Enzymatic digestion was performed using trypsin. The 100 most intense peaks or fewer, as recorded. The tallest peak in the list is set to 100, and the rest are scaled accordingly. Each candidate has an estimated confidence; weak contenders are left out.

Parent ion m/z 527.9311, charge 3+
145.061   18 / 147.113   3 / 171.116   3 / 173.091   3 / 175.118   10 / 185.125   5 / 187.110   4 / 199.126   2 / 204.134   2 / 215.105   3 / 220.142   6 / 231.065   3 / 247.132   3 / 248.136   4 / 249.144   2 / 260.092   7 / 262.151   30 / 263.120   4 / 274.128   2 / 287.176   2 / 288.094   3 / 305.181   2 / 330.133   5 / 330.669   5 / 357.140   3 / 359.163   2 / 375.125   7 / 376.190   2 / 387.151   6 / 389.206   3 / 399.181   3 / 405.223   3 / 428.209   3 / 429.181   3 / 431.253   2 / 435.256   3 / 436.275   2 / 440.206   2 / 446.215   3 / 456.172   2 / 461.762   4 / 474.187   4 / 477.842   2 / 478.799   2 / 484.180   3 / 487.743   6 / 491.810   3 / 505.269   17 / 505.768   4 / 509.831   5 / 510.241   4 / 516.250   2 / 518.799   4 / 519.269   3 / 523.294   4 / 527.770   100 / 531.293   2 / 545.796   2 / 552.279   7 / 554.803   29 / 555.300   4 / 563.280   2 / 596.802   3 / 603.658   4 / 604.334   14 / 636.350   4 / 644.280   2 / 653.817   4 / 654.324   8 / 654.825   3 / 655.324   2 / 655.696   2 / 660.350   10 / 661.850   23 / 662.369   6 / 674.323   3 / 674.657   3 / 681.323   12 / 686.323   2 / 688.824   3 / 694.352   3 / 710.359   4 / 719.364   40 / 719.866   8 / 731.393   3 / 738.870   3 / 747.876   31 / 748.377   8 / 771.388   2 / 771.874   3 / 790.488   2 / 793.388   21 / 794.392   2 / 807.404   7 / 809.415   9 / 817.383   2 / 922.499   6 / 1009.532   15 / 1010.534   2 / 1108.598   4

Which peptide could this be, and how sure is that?
SGDDVVSLKEYVDR (99%)

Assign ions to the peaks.
145.06 [b2]; 175.12 [y1]; 215.11 [int DV]; 260.09 [b3]; 330.13 [int DDV]; 387.15 [int GDDV]; 456.17 [b5-H2O]; 474.19 [b5]; 505.27 [y8++]; 505.77 [y8++ iso1]; 545.80 [y9-H2O++]; 552.28 [y4]; 554.80 [y9++]; 555.30 [y9++ iso1]; 604.33 [y10++]; 661.85 [y11++]; 681.32 [y5]; 710.36 [y12-H2O++]; 719.36 [y12++]; 719.87 [y12++ iso1]; 738.87 [y13-H2O++]; 747.88 [y13++]; 748.38 [y13++ iso1]; 809.42 [y6]; 922.50 [y7]; 1009.53 [y8]; 1010.53 [y8 iso1]; 1108.60 [y9]

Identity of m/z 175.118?
Assignment for m/z 175.118: y1, i.e. the last residue (R), charge 1+.

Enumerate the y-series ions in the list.
y1, y4, y5, y6, y7, y8, y9, y10, y11, y12 and y13.

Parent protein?
Heat shock protein HSP90 (HSP90, A0A125YVB7), residues 447 to 460.